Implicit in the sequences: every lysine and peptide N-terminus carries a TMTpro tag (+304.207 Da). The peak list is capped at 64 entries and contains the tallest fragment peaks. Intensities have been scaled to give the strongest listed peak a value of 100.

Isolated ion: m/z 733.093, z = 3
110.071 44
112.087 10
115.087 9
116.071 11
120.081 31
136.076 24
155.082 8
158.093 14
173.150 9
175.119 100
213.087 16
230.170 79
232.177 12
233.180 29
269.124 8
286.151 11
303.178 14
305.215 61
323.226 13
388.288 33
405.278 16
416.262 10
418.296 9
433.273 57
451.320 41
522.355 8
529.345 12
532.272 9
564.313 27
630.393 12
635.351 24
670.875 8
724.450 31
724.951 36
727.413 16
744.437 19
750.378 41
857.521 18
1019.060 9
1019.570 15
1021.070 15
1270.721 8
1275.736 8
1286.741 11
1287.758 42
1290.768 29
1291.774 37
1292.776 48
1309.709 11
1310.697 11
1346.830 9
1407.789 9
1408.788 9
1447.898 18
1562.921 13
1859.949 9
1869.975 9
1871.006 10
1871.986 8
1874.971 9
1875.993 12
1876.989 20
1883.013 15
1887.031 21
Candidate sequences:
1. QMADTGKLNTLLQR (0.99)
Molecular formula: C82[13C]14H167N23[15N]4O28S
Matched intensity: 42%
Backbone bonds with an ion: 11 of 13
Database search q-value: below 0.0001
Protein match: Heterogeneous nuclear ribonucleoprotein U (HNRNPU, Q00839)
Annotation:
110.071 44 none
112.087 10 R-NH3 immonium
115.087 9 none
116.071 11 none
120.081 31 none
136.076 24 none
155.082 8 none
158.093 14 y(1)-NH3
173.150 9 none
175.119 100 y(1)
213.087 16 none
230.170 79 none
232.177 12 none
233.180 29 none
269.124 8 none
286.151 11 y(2)-NH3
303.178 14 y(2)
305.215 61 whole tag
323.226 13 none
388.288 33 none
405.278 16 a(1)
416.262 10 y(3)
418.296 9 none
433.273 57 b(1)
451.320 41 none
522.355 8 none
529.345 12 y(4)
532.272 9 none
564.313 27 b(2)
630.393 12 y(5)
635.351 24 b(3)
670.875 8 b(7)^2
724.450 31 y(10)^2
724.951 36 y(10)^2 13C
727.413 16 b(8)^2
744.437 19 y(6)
750.378 41 b(4)
857.521 18 y(7)
1019.060 9 none
1019.570 15 none
1021.070 15 none
1270.721 8 none
1275.736 8 none
1286.741 11 none
1287.758 42 none
1290.768 29 none
1291.774 37 none
1292.776 48 none
1309.709 11 none
1310.697 11 none
1346.830 9 none
1407.789 9 none
1408.788 9 none
1447.898 18 y(10)
1562.921 13 y(11)
1859.949 9 none
1869.975 9 none
1871.006 10 none
1871.986 8 none
1874.971 9 none
1875.993 12 none
1876.989 20 none
1883.013 15 none
1887.031 21 none

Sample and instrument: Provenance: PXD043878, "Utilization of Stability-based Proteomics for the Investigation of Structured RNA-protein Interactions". The origin of the sample is Homo sapiens. Sample conditions: strain: LNCaP; material: nuclear lysate. Proteins were digested with trypsin. Acquired on Orbitrap Exploris 480 with HCD.